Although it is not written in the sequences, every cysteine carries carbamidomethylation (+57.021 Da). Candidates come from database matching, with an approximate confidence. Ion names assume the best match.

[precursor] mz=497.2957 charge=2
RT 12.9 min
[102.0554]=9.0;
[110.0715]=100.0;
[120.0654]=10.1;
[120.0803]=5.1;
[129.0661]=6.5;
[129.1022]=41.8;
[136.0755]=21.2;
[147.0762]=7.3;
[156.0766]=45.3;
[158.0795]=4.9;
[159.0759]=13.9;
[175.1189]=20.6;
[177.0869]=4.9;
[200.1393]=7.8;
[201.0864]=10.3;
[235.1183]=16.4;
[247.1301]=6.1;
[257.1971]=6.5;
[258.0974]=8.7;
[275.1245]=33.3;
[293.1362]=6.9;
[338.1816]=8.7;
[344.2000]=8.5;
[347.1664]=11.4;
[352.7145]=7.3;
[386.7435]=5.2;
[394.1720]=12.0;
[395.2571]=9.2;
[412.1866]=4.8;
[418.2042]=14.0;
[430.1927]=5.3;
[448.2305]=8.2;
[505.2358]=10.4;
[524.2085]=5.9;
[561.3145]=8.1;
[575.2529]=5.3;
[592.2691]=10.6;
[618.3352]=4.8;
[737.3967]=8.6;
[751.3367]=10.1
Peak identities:
- 110.0715: imm(H)
- 159.0759: y2-H2O
- 120.0654: y1
- 102.0554: y1-H2O
- 737.3967: y7
- 344.2000: b6-NH3 2+
- 448.2305: internal PHVN
- 561.3145: internal PHVNI
- 352.7145: b6 2+
- 257.1971: b2
- 177.0869: y2
- 618.3352: internal PHVNIG
Sequence: KKPHVNIGT
Match confidence: 0.95
Other contenders: n/a
Elemental formula: C44H76N14O12 | Theoretical neutral mass: 992.5767 Da | Precursor error: +0.1 ppm | Intensity explained: 35% | Backbone bonds with an ion: 4 of 8 | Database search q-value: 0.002 | Termini: one end was not made by the enzyme | Order taken from the database: P3-N6

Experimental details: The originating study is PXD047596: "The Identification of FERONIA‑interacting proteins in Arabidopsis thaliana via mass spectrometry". Derived from Arabidopsis thaliana. enzyme=trypsin. Instrument: Q Exactive HF-X; fragmentation: HCD.